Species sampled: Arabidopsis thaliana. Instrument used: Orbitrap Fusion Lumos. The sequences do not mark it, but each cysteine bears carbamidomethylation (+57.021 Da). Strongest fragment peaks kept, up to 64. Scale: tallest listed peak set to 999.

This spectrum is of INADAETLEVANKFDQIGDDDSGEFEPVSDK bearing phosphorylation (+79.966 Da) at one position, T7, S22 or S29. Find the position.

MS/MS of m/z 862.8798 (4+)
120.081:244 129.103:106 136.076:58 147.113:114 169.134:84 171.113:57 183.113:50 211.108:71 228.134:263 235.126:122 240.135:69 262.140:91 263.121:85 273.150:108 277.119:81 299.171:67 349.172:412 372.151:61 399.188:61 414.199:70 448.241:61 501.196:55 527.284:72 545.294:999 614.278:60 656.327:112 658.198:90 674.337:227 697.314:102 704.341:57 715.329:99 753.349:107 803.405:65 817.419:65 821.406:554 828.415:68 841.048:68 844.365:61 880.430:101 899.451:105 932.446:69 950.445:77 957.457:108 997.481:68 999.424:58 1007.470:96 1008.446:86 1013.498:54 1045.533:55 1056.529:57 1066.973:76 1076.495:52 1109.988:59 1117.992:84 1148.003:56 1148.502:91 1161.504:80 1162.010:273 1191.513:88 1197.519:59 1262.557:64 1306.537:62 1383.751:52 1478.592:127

Judged by y3+ at 349.172, y5+ at 545.294 and y7+ at 821.406, the fit is to S22 and not to S29. Judged by b7+ at 715.329, b16++ at 880.430 and b9+ at 957.457, the fit is to S22 and not to T7. S22 is the modified position, so the peptide reads INADAETLEVANKFDQIGDDDS(ph)GEFEPVSDK.

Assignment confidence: 99%
Assigned peaks: Imm-F at 120.081 | y1-H2O+ at 129.103 | y1+ at 147.113 | int(VA) at 171.113 | b2-NH3+ at 211.108 | b2+ at 228.134 | y2+ at 262.140 | y5++ at 273.150 | int(EF) at 277.119 | b3+ at 299.171 | y3+ at 349.172 | int(NADA) at 372.151 | int(PVSD) at 399.188 | b4+ at 414.199 | y4+ at 448.241 | y5-H2O+ at 527.284 | y5+ at 545.294 | b6+ at 614.278 | y6-H2O+ at 656.327 | y6+ at 674.337 | b7-H2O+ at 697.314 | b7+ at 715.329 | y7+ at 821.406 | b8+ at 828.415 | b16++ at 880.430 | y8-H2O+ at 932.446 | y8+ at 950.445 | b9+ at 957.457 | y9+ at 1007.470 | b10+ at 1056.529 | y10-H3PO4+ at 1076.495 | y21-H3PO4++ at 1148.003 | y21-H3PO4++ isotope at 1148.502 | y11-H3PO4+ at 1191.513 | y12-H3PO4+ at 1306.537 | y14-H3PO4+ at 1478.592